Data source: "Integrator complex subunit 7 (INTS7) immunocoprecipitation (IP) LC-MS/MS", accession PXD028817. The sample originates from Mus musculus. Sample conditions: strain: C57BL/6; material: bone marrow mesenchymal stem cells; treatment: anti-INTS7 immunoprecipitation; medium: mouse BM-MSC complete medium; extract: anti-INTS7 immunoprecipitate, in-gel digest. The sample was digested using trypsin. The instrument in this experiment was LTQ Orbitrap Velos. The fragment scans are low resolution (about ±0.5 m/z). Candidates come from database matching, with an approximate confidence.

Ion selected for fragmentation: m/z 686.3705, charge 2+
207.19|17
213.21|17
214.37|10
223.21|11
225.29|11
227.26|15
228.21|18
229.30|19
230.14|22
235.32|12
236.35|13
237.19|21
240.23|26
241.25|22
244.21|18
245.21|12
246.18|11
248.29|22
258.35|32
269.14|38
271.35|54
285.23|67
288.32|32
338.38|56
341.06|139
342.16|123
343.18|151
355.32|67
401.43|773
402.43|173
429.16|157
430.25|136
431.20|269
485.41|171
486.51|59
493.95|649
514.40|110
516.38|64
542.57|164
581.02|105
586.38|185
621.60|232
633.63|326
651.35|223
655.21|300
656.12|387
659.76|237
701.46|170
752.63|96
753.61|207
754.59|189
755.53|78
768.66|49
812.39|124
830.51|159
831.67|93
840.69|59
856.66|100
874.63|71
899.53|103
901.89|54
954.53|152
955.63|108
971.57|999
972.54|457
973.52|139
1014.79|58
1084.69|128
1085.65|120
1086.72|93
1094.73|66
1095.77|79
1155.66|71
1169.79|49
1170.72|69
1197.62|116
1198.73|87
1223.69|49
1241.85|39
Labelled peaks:
288.32,y2
401.43,y3
516.38,y4
701.46,y6
830.51,y7
493.95,y8++
856.66,b8
971.57,b9
1084.69,b10
1197.62,b11
1155.66,y10-NH3
954.53,b9-NH3
514.40,a5
1169.79,a11
542.57,y9-H2O++ or b5
402.43,y3 isotope
831.67,y7 isotope
955.63,b9-NH3 isotope
972.54,b9 isotope
1198.73,b11 isotope
Match: AKADRENADIIR
Confidence: 0.99
Modified residues: none
Formula: C56H98N20O20
Monoisotopic mass: 1370.7266 Da
Precursor error: -0.1 ppm
Intensity explained: 46%
Bonds covered: 7 of 11
From protein: ATPase family AAA domain-containing protein 3A (Atad3a, Q925I1)